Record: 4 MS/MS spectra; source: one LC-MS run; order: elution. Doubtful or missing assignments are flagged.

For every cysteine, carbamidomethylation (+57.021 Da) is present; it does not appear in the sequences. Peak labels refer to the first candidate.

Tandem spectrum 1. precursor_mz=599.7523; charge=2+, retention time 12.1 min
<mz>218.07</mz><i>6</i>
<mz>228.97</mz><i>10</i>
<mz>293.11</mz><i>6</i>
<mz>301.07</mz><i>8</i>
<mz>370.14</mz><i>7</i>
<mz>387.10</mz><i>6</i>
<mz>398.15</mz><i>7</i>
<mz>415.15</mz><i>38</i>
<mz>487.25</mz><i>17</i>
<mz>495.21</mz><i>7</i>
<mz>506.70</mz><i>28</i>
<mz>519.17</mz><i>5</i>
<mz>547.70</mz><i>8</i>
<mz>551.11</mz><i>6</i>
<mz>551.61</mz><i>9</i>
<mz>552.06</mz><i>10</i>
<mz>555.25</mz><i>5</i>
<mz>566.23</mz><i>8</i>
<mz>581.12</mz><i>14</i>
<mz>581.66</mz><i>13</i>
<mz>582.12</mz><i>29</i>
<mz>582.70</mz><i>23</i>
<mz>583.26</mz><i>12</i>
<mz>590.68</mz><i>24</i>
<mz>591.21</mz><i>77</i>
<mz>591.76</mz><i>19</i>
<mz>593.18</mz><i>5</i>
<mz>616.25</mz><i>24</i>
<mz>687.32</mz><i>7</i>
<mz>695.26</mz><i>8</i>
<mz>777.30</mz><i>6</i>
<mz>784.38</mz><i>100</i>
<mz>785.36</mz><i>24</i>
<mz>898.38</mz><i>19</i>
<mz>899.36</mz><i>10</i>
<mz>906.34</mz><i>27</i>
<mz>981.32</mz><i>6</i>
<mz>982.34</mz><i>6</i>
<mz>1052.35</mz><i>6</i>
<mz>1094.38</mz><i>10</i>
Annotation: -
Putative IDs: no confident match

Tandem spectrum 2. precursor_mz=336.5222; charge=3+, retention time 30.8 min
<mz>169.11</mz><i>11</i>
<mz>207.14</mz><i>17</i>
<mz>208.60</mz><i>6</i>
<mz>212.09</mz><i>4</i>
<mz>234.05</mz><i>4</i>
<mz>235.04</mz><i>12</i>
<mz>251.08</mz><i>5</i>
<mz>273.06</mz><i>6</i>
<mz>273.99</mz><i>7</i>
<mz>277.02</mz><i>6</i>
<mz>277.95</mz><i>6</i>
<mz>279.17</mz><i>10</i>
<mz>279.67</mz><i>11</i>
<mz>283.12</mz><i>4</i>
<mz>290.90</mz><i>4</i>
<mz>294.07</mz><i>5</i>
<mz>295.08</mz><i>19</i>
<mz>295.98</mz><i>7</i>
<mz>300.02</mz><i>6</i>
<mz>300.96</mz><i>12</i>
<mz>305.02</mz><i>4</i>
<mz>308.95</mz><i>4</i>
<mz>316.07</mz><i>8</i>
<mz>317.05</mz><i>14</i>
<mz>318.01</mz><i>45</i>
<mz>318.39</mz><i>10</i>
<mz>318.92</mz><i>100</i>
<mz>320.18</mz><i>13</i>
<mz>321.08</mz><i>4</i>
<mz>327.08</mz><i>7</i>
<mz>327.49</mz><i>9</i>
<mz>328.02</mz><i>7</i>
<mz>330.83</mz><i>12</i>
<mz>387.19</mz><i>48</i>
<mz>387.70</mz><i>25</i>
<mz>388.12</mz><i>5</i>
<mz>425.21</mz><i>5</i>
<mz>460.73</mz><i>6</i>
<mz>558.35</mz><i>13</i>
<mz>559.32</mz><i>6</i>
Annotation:
* 387.19 = y6²⁺
* 460.73 = y7²⁺
* 235.04 = b2
* 207.14 = a2
* 320.18 = a3
Putative IDs: {"SFLEDIRK": "medium"}

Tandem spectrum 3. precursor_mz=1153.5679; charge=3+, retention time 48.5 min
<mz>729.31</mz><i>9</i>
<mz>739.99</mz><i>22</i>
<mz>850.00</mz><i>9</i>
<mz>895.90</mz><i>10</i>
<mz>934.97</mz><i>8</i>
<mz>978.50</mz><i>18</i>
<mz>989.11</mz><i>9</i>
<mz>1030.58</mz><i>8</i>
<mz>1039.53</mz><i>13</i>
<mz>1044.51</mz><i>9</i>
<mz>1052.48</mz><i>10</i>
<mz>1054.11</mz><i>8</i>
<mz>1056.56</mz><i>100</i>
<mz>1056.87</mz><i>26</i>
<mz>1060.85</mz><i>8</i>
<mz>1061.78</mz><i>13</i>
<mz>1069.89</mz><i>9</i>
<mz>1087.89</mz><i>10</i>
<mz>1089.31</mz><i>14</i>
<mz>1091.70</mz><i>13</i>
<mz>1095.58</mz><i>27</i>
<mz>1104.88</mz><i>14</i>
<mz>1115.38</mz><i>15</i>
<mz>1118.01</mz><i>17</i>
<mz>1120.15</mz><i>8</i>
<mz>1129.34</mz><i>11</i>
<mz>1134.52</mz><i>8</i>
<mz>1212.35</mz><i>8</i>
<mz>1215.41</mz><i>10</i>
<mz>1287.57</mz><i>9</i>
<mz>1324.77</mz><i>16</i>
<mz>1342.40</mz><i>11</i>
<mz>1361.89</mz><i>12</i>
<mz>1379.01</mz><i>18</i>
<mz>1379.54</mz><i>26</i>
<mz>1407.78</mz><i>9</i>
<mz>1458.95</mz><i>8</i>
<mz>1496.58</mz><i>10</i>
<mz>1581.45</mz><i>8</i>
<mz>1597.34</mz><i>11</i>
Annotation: -
Putative IDs: not identified

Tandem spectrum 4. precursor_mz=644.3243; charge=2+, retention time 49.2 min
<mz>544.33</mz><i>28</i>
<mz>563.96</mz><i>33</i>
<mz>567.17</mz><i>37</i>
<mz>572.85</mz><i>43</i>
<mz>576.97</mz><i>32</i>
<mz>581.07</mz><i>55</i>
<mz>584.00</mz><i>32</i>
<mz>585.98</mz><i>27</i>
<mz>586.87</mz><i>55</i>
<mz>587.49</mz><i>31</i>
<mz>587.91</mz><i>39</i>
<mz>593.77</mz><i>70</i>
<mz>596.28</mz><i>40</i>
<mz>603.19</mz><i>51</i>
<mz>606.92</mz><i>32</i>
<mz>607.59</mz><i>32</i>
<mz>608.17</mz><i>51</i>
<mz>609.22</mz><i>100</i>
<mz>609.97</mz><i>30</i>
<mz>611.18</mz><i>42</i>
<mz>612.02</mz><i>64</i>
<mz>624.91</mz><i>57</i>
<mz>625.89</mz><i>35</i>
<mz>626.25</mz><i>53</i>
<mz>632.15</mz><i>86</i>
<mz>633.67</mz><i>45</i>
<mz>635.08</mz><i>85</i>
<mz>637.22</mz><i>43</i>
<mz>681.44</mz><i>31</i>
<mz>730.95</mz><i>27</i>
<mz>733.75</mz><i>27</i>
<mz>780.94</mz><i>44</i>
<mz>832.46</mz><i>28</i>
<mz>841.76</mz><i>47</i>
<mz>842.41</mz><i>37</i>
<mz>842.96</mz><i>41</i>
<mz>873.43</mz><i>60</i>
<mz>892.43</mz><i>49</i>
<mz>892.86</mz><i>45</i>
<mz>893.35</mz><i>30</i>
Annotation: -
Putative IDs: none found

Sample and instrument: Sample: Mus musculus. Retinas homogenized in Tris with lithium dodecyl sulfate, reduced, alkylated, methanol-precipitated, trypsin digested, HLB cleanup; nanoLC (Aurora C18, 120 min gradient) with DIA on Orbitrap Eclipse, HCD. Sample details: material: retina. Digest: trypsin. Data were collected with CID fragmentation on Orbitrap Eclipse. Fragments were measured at unit resolution, so match them within 0.5 m/z.